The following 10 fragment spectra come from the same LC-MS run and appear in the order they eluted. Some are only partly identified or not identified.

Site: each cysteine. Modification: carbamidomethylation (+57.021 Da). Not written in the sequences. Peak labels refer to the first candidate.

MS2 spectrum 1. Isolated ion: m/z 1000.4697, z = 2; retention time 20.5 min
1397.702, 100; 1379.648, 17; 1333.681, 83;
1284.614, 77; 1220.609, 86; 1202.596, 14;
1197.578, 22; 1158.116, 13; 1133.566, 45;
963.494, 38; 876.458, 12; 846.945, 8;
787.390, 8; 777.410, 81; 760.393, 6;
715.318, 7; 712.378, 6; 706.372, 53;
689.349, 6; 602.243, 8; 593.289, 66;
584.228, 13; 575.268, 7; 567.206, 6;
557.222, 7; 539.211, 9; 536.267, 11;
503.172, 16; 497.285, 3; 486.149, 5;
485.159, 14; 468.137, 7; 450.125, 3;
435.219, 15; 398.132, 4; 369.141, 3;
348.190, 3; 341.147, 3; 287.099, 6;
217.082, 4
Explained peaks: y3 (348.19) | y4 (435.22) | y5 (536.27) | y6 (593.29) | y7 (706.37) | y8 (777.41) | y12 (1197.58) | y13 (1284.61) | y14 (1397.70) | b2 (217.08) | b5 (503.17) | b6 (602.24) | b7 (715.32) | y7-17 (689.35) | y13-64 (1220.61) | b5-18 (485.16) | b5-17 (486.15) | b6-18 (584.23) | int(GND) (287.10)
Ranked matches:
1) SEGNDVLSSM[Oxidation]SVALGTSNSK as its M+1 isotope 0.99
Monoisotopic mass: 1997.9212 Da; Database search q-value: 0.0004

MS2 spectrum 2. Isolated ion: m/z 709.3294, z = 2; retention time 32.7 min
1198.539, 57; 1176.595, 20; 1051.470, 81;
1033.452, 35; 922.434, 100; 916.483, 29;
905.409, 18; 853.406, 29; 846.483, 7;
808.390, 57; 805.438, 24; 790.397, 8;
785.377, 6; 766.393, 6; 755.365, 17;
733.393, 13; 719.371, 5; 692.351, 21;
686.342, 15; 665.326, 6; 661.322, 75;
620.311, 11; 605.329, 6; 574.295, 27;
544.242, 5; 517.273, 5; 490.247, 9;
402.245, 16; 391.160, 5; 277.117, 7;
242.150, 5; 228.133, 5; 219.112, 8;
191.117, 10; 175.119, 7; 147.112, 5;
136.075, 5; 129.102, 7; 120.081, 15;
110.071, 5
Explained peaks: y1 (175.12) | y3 (402.25) | y4 (517.27) | y5 (574.30) | y6 (661.32) | y7 (808.39) | y8 (922.43) | y9 (1051.47) | y10 (1198.54) | b2 (219.11) | y8-17 (905.41) | y9-18 (1033.45) | a2 (191.12) | int(QV) (228.13) | int(FE) (277.12) | int(FEN) (391.16) | immonium F (120.08)
Ranked matches:
1) AFFENFSGDQVR as its M+1 isotope 0.99
Monoisotopic mass: 1415.6470 Da; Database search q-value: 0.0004

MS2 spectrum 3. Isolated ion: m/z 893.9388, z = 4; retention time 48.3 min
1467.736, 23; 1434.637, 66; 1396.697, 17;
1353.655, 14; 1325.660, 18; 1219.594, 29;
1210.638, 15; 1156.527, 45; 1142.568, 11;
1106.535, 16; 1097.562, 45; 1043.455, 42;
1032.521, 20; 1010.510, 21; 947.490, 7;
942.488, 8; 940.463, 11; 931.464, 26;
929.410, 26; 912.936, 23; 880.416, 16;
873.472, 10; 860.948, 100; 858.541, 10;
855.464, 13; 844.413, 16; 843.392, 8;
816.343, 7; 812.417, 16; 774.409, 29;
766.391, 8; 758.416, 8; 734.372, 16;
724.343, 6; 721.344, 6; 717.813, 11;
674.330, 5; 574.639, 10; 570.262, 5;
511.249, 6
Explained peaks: y7 (774.41) | y8 (873.47) | y9 (1010.51) | y10 (1097.56) | y11 (1210.64) | y12 (1325.66) | y13 (1396.70) | y14 (1467.74) | y14^2+ (734.37) | y16^2+ (812.42) | y17^2+ (860.95) | b7 (816.34) | b8 (929.41) | b9 (1043.46) | b10 (1156.53) | b12 (1434.64) | b12^2+ (717.81) | y8-18 (855.46) | y19-17^2+ (931.46) | b10-17^2+ (570.26) | int(PGVAAD) (511.25)
Ranked matches:
1) M[Dioxidation]NSQVSHLNLYDLFGTPGVAADISHVNTNAQVK 0.35

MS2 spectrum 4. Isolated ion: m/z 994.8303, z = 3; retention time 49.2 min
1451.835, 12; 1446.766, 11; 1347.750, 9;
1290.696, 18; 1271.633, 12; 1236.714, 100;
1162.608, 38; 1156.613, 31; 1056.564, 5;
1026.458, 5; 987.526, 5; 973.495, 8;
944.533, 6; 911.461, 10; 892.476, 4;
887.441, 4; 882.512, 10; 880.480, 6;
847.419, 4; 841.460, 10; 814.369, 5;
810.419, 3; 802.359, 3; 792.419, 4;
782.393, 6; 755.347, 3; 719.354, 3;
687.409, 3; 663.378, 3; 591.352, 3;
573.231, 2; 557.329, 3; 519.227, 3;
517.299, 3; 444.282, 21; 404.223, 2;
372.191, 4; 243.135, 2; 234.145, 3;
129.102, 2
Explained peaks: y2 (234.15) | y4 (444.28) | y5 (591.35) | y10 (1162.61) | y11 (1290.70) | y14^2+ (792.42) | y1-18 (129.10)
Ranked matches:
1) KDMMDM[Oxidation]LEFAGLHGVKPMIETFPLSK as its M+1 isotope 0.25
2) KDMM[Oxidation]DMLEFAGLHGVKPMIETFPLSK as its M+1 isotope 0.20
3) KDM[Oxidation]MDMLEFAGLHGVKPMIETFPLSK as its M+1 isotope 0.15

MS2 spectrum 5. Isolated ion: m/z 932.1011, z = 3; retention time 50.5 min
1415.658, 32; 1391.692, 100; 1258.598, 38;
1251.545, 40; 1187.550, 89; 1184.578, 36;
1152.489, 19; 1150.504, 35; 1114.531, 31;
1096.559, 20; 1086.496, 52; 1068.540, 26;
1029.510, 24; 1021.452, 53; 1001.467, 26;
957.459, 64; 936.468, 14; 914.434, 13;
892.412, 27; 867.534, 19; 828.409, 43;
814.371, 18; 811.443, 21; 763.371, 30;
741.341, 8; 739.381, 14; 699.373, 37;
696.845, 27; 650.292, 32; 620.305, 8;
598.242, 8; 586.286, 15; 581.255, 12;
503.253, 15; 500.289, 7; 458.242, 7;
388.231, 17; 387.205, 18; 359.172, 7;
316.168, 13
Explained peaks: y4 (388.23) | y5 (503.25) | y6 (650.29) | y7 (763.37) | y8 (892.41) | y9 (1021.45) | y10 (1150.50) | y11 (1251.55) | b3 (316.17) | b4 (387.21) | b5 (500.29) | b10 (1001.47) | y7-64 (699.37) | y9-64 (957.46) | y10-64 (1086.50) | y11-64 (1187.55) | b11-18 (1096.56)
Ranked matches:
1) AIMALQDSNGLVEEATEEELM[Oxidation]DAAAR as its M+1 isotope 0.90
Monoisotopic mass: 2792.2844 Da; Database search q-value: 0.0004

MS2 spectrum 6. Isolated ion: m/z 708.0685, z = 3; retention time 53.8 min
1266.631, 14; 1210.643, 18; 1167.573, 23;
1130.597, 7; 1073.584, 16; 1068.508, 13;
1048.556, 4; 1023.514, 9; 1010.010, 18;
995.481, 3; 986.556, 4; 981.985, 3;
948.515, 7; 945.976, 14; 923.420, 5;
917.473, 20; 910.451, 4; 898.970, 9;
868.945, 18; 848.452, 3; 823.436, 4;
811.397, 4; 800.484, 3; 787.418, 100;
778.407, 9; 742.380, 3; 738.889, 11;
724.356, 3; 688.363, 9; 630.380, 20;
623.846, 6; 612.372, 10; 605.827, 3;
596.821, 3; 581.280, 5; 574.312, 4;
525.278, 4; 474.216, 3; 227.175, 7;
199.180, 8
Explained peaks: y6 (630.38) | y8 (800.48) | y9 (986.56) | y10 (1073.58) | y11 (1210.64) | y11^2+ (605.83) | y16^2+ (848.45) | y17^2+ (898.97) | y18^2+ (948.52) | b2 (227.18) | y6-18 (612.37) | y11-18^2+ (596.82) | b13-18^2+ (688.36) | a2 (199.18)
Ranked matches:
1) LLVTASDVIHSWAVP[Oxidation]SLGIK 0.35

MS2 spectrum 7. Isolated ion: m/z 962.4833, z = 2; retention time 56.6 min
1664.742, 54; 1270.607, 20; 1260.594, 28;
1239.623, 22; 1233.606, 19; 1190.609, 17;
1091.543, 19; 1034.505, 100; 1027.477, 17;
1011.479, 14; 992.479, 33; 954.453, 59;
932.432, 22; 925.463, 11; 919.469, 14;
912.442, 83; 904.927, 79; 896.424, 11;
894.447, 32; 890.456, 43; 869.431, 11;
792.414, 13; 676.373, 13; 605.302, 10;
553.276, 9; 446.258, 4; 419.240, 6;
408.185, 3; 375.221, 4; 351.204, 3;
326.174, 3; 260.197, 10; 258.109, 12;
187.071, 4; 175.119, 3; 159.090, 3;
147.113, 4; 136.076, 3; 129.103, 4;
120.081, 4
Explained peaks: y1 (147.11) | y2 (260.20) | y3 (375.22) | y4 (446.26) | y8 (890.46) | y9 (1027.48) | y11 (1239.62) | b2 (187.07) | b3 (258.11) | b10 (1034.51) | b12 (1260.59) | y1-18 (129.10) | immonium F (120.08)
Ranked matches:
1) DAALSNLLVDPEFAADLK and a sodium ion in place of a proton (+21.982 Da), position not fixed by the fragments 0.90

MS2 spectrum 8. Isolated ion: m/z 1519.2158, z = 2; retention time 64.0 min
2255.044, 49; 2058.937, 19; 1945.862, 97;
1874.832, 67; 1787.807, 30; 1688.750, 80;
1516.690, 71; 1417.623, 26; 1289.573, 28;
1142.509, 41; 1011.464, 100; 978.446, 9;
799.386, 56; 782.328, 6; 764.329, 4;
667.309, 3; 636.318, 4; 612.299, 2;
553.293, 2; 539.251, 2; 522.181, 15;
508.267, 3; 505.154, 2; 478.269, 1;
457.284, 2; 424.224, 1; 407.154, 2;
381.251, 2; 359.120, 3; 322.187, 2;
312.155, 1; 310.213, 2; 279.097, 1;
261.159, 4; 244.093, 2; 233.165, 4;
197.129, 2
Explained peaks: y2 (322.19) | y3 (508.27) | y4 (636.32) | y5 (799.39) | y7 (1011.46) | y8 (1142.51) | y9 (1289.57) | y10 (1417.62) | y11 (1516.69) | y13 (1688.75) | y14 (1787.81) | y15 (1874.83) | y16 (1945.86) | y17 (2058.94) | b2 (261.16) | b3 (424.22) | b4 (539.25) | b5 (667.31) | b6 (782.33) | b8 (978.45) | b6-18 (764.33) | a2 (233.17) | int(PV) (197.13) | int(DQ) (244.09) | int(YD) (279.10) | int(PVI) (310.21) | int(DPV) (312.16) | int(DQD) (359.12) | int(PVIA) (381.25) | int(YDQ) (407.15) | int(YDQD) (522.18)
Ranked matches:
1) FIYDQDPVIASVGDVQFMPDYQWFR as its M+1 isotope 0.99
Monoisotopic mass: 3035.4164 Da; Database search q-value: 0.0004

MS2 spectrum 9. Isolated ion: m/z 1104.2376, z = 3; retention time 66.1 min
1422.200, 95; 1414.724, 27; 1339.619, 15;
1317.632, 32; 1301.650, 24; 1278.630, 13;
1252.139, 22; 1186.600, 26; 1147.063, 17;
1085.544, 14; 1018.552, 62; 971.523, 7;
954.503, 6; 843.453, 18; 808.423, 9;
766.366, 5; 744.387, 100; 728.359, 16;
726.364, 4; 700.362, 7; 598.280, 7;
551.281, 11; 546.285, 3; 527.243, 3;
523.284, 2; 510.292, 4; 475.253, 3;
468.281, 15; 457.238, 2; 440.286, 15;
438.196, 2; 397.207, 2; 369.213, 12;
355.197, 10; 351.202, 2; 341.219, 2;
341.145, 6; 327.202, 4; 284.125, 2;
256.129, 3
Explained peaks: y4 (475.25) | y5 (546.29) | y7 (744.39) | y8 (843.45) | y9 (971.52) | y10 (1085.54) | y11 (1186.60) | y12 (1317.63) | y20^2+ (1147.06) | y22^2+ (1252.14) | y26^2+ (1422.20) | b4 (369.21) | b5 (468.28) | b9 (808.42) | b11 (1018.55) | b14 (1339.62) | y4-18 (457.24) | y7-18 (726.36) | y9-17 (954.50) | b4-18 (351.20) | a4 (341.22) | a5 (440.29) | int(PSA) (256.13) | int(GEP) (284.13) | int(PGGE) (341.15) | int(PSAV) (355.20) | int(GEPI) (397.21) | int(PGGEP) (438.20) | int(PTAEQ) (527.24) | int(PGGEPI) (551.28) | int(PTAEQA) (598.28)
Ranked matches:
1) LPSAVPGGEPIPEGLLW[Oxidation]LLMTNQVPTAEQAK, carrying a potassium ion in place of a proton (+37.956 Da) at an undetermined site 0.35
2) LPSAVPGGEPIPEGLLWLLM[Oxidation]TNQVPTAEQAK, carrying a potassium ion in place of a proton (+37.956 Da) at an undetermined site 0.05

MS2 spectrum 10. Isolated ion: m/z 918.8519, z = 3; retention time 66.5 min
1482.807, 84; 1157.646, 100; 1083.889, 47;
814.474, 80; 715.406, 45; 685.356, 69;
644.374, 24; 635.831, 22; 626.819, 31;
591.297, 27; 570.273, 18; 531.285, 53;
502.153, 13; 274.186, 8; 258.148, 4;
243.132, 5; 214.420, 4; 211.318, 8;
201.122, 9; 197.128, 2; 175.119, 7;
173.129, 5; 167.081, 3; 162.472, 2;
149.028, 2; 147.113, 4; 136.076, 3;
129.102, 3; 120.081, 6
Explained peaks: y1 (175.12) | y2 (274.19) | y5 (531.29) | y6 (644.37) | y7 (715.41) | y8 (814.47) | y11 (1157.65) | b13^2+ (685.36) | b2-18 (197.13) | b11-18^2+ (591.30) | b12-18^2+ (626.82) | int(SL-28) (173.13) | int(SL) (201.12) | int(IE) (243.13)
Ranked matches:
1) ITGSLHM[Oxidation]TIQTAVLIETLVALGAEVR as its M+2 isotope 0.90
Monoisotopic mass: 2751.5205 Da; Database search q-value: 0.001

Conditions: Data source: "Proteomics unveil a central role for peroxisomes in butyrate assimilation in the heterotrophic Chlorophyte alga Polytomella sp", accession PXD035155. Source organism: Polytomella sp. SAG 198.80. Digested with trypsin. The measurements were made on Q Exactive HF.